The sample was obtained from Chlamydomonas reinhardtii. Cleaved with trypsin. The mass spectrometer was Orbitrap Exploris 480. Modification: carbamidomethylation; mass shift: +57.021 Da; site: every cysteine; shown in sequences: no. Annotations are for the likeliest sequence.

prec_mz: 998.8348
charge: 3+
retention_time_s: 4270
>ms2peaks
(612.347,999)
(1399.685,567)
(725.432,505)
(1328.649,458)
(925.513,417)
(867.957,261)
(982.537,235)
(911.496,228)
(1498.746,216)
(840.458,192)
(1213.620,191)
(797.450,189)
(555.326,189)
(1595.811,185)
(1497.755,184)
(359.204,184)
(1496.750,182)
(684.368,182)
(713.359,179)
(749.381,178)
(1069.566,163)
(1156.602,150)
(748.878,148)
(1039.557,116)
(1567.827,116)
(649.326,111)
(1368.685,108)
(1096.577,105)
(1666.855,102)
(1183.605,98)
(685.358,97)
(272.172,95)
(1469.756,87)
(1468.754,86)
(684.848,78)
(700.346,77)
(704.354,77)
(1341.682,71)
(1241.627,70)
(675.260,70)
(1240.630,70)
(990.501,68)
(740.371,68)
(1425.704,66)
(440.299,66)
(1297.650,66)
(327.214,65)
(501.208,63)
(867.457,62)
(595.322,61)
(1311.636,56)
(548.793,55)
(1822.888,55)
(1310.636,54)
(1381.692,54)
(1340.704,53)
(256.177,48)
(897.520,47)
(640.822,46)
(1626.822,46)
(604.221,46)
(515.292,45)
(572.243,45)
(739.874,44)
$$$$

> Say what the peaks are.
612.347 = y6, 1399.685 = y15, 725.432 = y7, 1328.649 = y14, 925.513 = b8, 982.537 = b9, 911.496 = y9, 1498.746 = y16, 840.458 = y8, 1213.620 = y13, 797.450 = b7, 555.326 = b5, 1595.811 = b18, 1497.755 = parent++, 359.204 = y3, 1496.750 = b17, 684.368 = b6, 713.359 = b16++, 749.381 = b17++ iso1, 1069.566 = y11, 1156.602 = y12, 748.878 = b17++, 1039.557 = b10, 1567.827 = a18, 649.326 = b14++, 1368.685 = b15, 1096.577 = b11, 1666.855 = b19, 1183.605 = b12, 272.172 = y2, 1469.756 = a17 iso1, 1468.754 = a17, 684.848 = b15++, 700.346 = y15++, 704.354 = b16-H2O++, 1241.627 = b13 iso1, 1240.630 = b13, 740.371 = b17-NH3++, 1425.704 = b16, 440.299 = b4, 1297.650 = b14, 327.214 = b3, 595.322 = y6-NH3, 1311.636 = y14-H2O iso1, 548.793 = b11++, 1310.636 = y14-H2O, 256.177 = b2, 897.520 = a8, 640.822 = b14-NH3++, 1626.822 = y18, 515.292 = y5, 739.874 = b17-H2O++

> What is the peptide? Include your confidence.
1. RVALDELQGGGSGGAGAVAN[Deamidated]GSSAADIPGVSPR | 0.99

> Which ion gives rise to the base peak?
Peak m/z 612.347 -> y6: the last 6 residues (PGVSPR), charge 1+.

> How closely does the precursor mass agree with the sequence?
The computed m/z is 998.8340; the error is therefore +0.8 ppm.

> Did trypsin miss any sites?
Cleavage was missed after R1, for a total of 1.